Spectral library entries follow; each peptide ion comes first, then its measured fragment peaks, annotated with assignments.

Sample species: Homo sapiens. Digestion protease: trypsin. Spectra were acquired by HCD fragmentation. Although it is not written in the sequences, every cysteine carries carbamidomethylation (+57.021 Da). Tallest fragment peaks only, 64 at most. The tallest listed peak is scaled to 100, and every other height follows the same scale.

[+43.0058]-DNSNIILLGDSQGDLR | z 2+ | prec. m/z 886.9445
847.388(100) y8; 587.241(96) b5; 677.863(71); 1073.556(64) y10;
1186.641(60) y11; 960.471(52) y9; 474.156(38) b4; 700.324(38) b6;
288.202(36) y2; 1354.720(30); 456.146(29) b4-H2O; 675.340(29) y6;
645.864(29); 947.439(20); 848.542(19); 1046.508(18);
474.222(17); 1290.719(15); 847.532(15); 790.366(14) y7;
844.524(13); 965.451(13); 523.757(13); 864.390(12);
873.500(12); 870.504(12); 342.103(12) b3-H2O; 273.082(11) b2;
360.114(11) b3; 920.484(11); 1192.575(10); 813.407(10) b7;
1299.726(9) y12; 586.316(9); 274.206(8); 1123.624(8);
570.215(8) b5-NH3; 390.192(8); 559.244(8) a5; 457.136(7);
423.256(7); 228.134(7) int. NI; 855.005(7); 878.447(7);
1054.549(7); 569.228(7) b5-H2O; 683.302(6) b6-NH3; 873.988(6);
483.228(6); 814.558(6); 860.440(6); 845.603(6);
1250.717(6); 805.387(6); 849.534(6); 932.472(6);
460.248(6) y4; 863.459(6); 542.221(6); 720.849(5);
1122.616(5); 1086.628(5); 1257.669(5); 688.303(5)
Est. probability: 0.99

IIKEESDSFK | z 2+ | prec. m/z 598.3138
485.230(100) y8++; 969.450(91) y8; 129.102(87) y1-H2O; 86.097(79) Imm-L/I;
199.180(79) a2; 841.356(50) y7; 541.772(30) y9++; 147.113(25) y1;
227.175(24) b2; 84.081(21) Imm-K-NH3; 712.313(20) y6; 476.714(18) y8-NH3++;
239.113(14); 776.845(13); 776.338(12); 823.345(12) y7-H2O;
381.213(11) y3; 130.086(10) y1-NH3; 110.072(10); 100.087(9);
175.119(9); 591.257(9); 318.178(9); 102.055(9) Imm-E;
489.277(9); 591.595(8); 951.439(8) y8-H2O; 583.269(8) y5;
242.185(7) int. IK; 280.141(7); 302.145(7); 589.247(4);
294.180(4) y2; 87.080(4); 199.198(4); 1082.529(4) y9;
237.135(4); 590.270(4); 566.779(4); 228.134(4);
576.201(4); 567.260(3); 120.081(3) Imm-F; 468.718(3);
725.813(3); 506.234(3); 502.275(3); 557.575(3);
227.065(3); 588.832(3); 692.338(3); 966.408(3);
167.092(3); 232.140(3); 456.203(3); 195.088(2);
101.071(2); 426.691(2); 815.402(2); 166.061(2);
557.253(2); 580.256(2); 563.575(2); 953.072(2)
Est. probability: 0.99

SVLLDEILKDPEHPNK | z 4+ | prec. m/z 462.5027
159.113(100) a2; 199.180(34) int. LL-CO; 358.209(26) y3; 721.362(25) y6;
129.102(23) y1-H2O; 187.107(20) b2; 358.161(18) int. LDE; 717.864(16) y12++;
245.076(14) int. DE; 836.388(13) y7; 1077.544(12); 964.485(10) y8;
227.175(9) int. LL; 774.406(8) y13++; 714.366(8); 495.267(7) y4;
471.244(7) int. LLDE; 361.184(6) y6++; 201.123(6) int. LD-CO; 229.118(6) int. LD;
539.288(5) y9++; 147.112(5) y1; 827.449(5); 212.103(5) int. PN;
242.185(5) int. LK; 364.162(4) int. PEH; 660.349(4) y11++; 184.826(4);
261.156(4) y2; 217.081(4) int. DE-CO; 707.380(4); 541.307(4);
1190.618(3); 482.745(3) y8++; 215.139(3) int. EI-CO; 477.258(3) y4-H2O;
173.128(3); 584.326(3); 130.086(3) y1-NH3; 607.278(3) y5-NH3;
136.076(3); 341.181(3) y3-NH3; 243.133(3) int. EI; 357.213(3) int. LKD;
595.826(3) y10++; 342.202(3) int. LLD; 720.365(3); 226.118(2);
340.198(2) y3-H2O; 244.130(2) y2-NH3; 709.361(2); 470.331(2);
175.119(2); 330.166(2); 640.379(2); 443.250(2);
940.516(2); 130.065(2); 599.343(2); 141.102(2);
244.166(2); 819.380(2); 185.165(2); 479.189(2) int. DPEH
Est. probability: 0.99

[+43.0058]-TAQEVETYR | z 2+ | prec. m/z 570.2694
796.382(100) y6; 667.340(76) y5; 568.272(66) y4; 924.440(43) y7;
453.718(40) y7-H2O++; 907.413(32) y7-NH3; 439.229(30) y3; 995.476(30) y8;
990.530(24); 198.087(23) b2-H2O; 548.288(22); 200.103(19) int. AQ;
301.149(14); 258.108(14) int. QE; 778.368(14) y6-H2O; 473.199(13) b4;
338.181(13) y2; 329.145(11) int. AQE; 556.297(10); 233.124(9);
344.156(9) b3; 550.257(7) y4-H2O; 430.191(7); 272.171(7);
183.076(6); 241.082(6); 216.098(6) b2; 444.712(6);
956.471(6); 1012.517(5); 906.423(5) y7-H2O; 340.150(5);
327.129(5) b3-NH3; 960.442(4); 240.097(4) int. QE-H2O; 312.155(4);
321.156(4) y2-NH3; 983.492(4); 190.117(4); 600.350(4);
989.516(4); 312.118(4); 213.087(4); 334.173(3) y5++;
473.769(3); 422.204(3) y3-NH3; 966.493(3); 978.449(3) y8-NH3;
621.247(3); 230.113(3) int. QE-CO; 481.218(3); 480.725(3);
456.172(3) b4-NH3; 229.117(3) int. EV; 642.294(2); 889.412(2);
489.731(2) y8-NH3++; 499.278(2); 542.323(2); 294.144(2);
322.138(2); 1004.548(1); 1031.557(1); 747.401(1)
Est. probability: 0.99

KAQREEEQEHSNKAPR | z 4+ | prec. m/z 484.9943
833.458(100); 603.624(80) y15+++; 137.116(71); 480.988(64) precursor-NH3++++ isotope;
746.427(63); 480.740(46) precursor-NH3++++; 672.378(41) y6; 597.956(37);
645.382(31); 476.284(29); 585.345(26) y5; 343.208(26) y3;
580.279(22); 272.171(21) y2; 336.691(18) y6++; 471.304(17) y4;
175.120(13) y1; 597.622(9); 1000.427(9); 476.483(9);
476.728(8); 407.526(8); 743.330(7); 598.947(7);
588.352(7); 206.138(7); 405.221(6) y7++; 556.253(6) b9-NH3++;
436.542(6); 574.270(6); 569.753(6); 224.148(6);
467.278(6) b4-NH3; 809.434(6) y7; 579.950(6) y14+++; 155.117(5);
282.178(5); 872.390(5); 425.206(5); 427.704(5) b7-NH3++;
654.357(5); 554.806(5); 159.076(4); 225.097(4);
202.081(4); 195.075(4); 235.913(4); 200.102(3);
200.687(3); 167.091(3); 207.733(3); 140.082(3)
Est. probability: 0.99

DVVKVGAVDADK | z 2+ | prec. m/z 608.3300
774.404(100) y8; 675.337(87) y7; 129.103(82) y1-H2O; 215.104(67) b2;
902.503(63) y9; 567.321(46); 187.109(42) a2; 239.097(38);
501.291(37) y10++; 451.757(37) y9++; 225.045(36); 228.173(27) int. VK;
541.341(26) b5; 333.178(26) y3; 147.114(24) y1; 469.223(20);
448.208(18) y4; 1001.570(18) y10; 262.142(16) y2; 633.335(15);
136.077(15); 314.174(14) b3; 883.491(9) b9; 611.300(9);
240.097(8); 937.442(8); 130.087(8) y1-NH3; 167.056(8);
811.445(8); 570.331(8); 1069.556(8) b11; 299.064(7);
221.087(7); 717.344(7); 226.045(7); 547.279(7) y5;
289.163(7); 523.280(6); 246.157(6); 1036.519(6);
244.131(6) y2-H2O; 618.316(6) y6; 599.822(5) precursor-NH3++; 551.329(5);
1003.560(5); 880.410(5); 650.283(5); 110.073(5);
835.233(4); 452.546(4); 175.120(4); 460.400(4);
455.300(4); 590.897(4); 426.174(4); 600.315(4);
183.151(4); 186.088(4); 241.096(4); 572.554(4);
357.222(4); 407.097(4); 235.120(4); 357.180(3) int. AVDA
Est. probability: 0.90